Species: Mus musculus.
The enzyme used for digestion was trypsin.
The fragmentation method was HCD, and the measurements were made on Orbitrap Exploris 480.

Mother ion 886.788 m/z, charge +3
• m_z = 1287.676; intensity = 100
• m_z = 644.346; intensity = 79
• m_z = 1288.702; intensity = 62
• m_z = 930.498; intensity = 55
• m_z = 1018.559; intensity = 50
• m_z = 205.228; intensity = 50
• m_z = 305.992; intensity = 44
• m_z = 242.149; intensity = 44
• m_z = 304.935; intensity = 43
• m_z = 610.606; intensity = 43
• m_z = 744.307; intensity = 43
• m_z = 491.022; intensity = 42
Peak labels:
- y9, 1018.56
- y12, 1287.68
- y12^2+, 644.35
- b2, 242.15
Rank 1: IQESLIDLEGSADPTATLTAAEERK
Chance of being right: 0.60
Alternatives: n/a